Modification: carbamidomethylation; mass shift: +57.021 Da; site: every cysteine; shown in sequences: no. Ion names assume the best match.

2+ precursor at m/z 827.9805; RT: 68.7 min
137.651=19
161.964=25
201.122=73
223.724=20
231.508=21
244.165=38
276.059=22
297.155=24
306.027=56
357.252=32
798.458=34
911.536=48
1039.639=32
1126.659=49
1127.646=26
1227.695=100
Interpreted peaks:
y6	798.458
y7	911.536
y8	1039.639
y9	1126.659
y10	1227.695
b4-H2O	297.155
int. SL	201.122
Hits:
1. AAATLTSKLYSLLFR (very likely, 90%)
Chemical formula: C77H127N19O21; Mass error: +0.6 ppm; Share of listed intensity explained: 58%; Bond coverage: 5 of 14; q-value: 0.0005; Source protein: Cytochrome b-c1 complex subunit 9 (UQCR10, Q9UDW1); Organism: Homo sapiens; Neutral mass: 1653.946 Da; Order not fixed by the main ion series: A1-L5, Y10-R15

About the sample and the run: organism=Homo sapiens. Experimental condition: run type: fraction series; material: kidney cortex biopsy, pooled; fraction: gel slice 24. Proteins were proteolysed with trypsin. Instrument | Q Exactive HF.